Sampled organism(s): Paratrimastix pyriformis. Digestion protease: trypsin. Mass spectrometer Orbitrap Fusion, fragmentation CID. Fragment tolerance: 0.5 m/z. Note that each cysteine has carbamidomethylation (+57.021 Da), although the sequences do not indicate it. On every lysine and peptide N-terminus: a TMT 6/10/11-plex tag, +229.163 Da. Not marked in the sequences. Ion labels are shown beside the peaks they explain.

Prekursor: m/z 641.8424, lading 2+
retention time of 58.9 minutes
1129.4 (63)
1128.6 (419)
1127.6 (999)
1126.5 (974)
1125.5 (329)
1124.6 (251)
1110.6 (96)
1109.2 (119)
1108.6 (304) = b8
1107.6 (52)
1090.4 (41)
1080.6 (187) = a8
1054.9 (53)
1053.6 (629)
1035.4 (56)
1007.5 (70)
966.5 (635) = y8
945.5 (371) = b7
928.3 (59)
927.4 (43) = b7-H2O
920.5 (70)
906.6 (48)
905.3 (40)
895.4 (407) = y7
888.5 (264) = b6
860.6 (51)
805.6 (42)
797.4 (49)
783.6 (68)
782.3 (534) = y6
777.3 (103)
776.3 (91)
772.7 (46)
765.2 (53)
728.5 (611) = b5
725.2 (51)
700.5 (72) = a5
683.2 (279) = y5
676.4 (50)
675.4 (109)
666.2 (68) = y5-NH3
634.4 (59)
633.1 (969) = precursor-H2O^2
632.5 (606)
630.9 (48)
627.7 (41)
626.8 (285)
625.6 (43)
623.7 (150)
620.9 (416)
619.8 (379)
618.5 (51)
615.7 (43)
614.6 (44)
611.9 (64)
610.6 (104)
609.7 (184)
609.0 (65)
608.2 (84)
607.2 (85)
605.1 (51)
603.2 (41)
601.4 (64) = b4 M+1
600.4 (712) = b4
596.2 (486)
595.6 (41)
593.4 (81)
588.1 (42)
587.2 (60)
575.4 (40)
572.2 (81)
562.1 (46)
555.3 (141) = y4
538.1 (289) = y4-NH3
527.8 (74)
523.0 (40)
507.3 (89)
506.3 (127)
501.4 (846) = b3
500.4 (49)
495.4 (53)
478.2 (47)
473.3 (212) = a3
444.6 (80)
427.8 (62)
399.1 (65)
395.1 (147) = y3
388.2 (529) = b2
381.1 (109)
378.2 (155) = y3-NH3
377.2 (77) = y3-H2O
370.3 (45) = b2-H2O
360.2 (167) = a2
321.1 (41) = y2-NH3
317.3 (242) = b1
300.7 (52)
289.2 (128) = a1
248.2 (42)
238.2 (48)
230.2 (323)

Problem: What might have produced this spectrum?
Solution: SAIVQCGYR (confidence 99%)

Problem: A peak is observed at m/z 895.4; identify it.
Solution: The m/z 895.4 peak is y7, meaning the last 7 residues (IVQCGYR), charge 1+.

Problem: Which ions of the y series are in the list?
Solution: y3, y4, y5, y6, y7 and y8.

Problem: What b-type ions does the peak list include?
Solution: b1, b2, b3, b4, b5, b6, b7 and b8.

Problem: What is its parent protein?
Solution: tRNA (guanine(26)-N(2))-dimethyltransferase (PAPYR_1774, A0ABQ8UWD1), residues 456 to 464.